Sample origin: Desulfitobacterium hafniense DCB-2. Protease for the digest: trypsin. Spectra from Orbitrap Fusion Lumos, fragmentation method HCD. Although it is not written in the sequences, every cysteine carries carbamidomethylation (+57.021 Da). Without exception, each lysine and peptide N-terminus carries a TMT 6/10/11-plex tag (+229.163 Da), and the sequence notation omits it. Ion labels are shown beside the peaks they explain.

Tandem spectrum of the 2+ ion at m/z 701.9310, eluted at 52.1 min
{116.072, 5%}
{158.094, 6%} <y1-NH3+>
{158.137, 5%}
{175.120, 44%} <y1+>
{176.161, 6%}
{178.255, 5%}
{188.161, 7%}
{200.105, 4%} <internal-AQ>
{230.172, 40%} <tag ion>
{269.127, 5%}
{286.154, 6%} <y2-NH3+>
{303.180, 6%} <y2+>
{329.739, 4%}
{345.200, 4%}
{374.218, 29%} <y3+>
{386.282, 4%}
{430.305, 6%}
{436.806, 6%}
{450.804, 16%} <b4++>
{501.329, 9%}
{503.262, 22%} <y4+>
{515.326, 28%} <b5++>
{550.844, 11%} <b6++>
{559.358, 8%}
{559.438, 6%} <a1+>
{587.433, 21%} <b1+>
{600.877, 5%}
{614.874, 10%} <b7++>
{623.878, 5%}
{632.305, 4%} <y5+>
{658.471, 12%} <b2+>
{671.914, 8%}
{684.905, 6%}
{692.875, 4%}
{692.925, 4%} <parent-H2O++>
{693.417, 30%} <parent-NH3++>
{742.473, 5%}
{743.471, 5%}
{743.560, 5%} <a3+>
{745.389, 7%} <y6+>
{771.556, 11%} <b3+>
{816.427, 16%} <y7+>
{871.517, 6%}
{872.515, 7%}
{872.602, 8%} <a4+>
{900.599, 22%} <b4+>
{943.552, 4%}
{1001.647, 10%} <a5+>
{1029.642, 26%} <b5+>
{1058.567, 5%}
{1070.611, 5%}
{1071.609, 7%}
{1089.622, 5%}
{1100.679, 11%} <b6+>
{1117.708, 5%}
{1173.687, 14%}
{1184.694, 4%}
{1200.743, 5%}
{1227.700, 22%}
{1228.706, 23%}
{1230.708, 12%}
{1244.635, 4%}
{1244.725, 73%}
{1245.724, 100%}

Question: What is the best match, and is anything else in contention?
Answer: {"KALEEAQR": "almost certain, 99%"}

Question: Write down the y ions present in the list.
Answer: y1, y2, y3, y4, y5, y6 and y7.

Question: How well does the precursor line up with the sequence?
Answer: Referenced to the computed m/z of 701.9246, the error is +9.2 ppm.